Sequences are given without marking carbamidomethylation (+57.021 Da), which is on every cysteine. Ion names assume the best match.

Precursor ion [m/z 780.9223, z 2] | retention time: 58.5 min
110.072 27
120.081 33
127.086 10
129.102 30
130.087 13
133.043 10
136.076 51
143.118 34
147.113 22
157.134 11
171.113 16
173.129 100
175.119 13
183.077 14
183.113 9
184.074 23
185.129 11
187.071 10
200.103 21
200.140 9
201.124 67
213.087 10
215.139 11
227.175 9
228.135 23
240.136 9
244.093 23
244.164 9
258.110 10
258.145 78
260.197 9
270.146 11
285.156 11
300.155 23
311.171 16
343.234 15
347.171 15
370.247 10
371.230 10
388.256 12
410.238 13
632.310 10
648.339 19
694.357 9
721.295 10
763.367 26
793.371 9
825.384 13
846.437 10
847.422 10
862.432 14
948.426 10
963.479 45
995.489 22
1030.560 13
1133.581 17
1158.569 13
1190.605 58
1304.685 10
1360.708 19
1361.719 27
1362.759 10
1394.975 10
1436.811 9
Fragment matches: 147.113 y1 +K; 260.197 y2 +I; 388.256 y3 +Q; 648.339 y5 +ME; 763.367 y6 +D; 862.432 y7 +V; 963.479 y8 +T; 1133.581 y10 +GI; 1190.605 y11 +G; 1360.708 y13 +GI; 201.124 b2 +TV; 258.145 b3 +G; 371.230 b4 +I; 129.102 y1-H2O; 130.087 y1-NH3; 370.247 y3-H2O; 183.113 b2-H2O; 240.136 b3-H2O; 410.238 b5-H2O; 173.129 a2; 343.234 a4; 143.118 int. GI-CO; 171.113 int. GI; 215.139 int. IT; 228.135 int. GIG; 258.110 int. EQ; 285.156 int. GIGG; 1361.719 y13 isotope
Likeliest peptide: TVGIGGITVDMEQIK
Confidence in the match: 99%
Runners-up: none
Modified residues: none | Error: +4.6 ppm | Intensity explained: 58% | Cleavages seen: 11 of 14 | Neutral mass: 1559.830 Da | Residues the ladder does not order: T1-V2, G6-I7, M11-E12

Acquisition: Protein cleavage by trypsin. Ion dissociation was performed by HCD.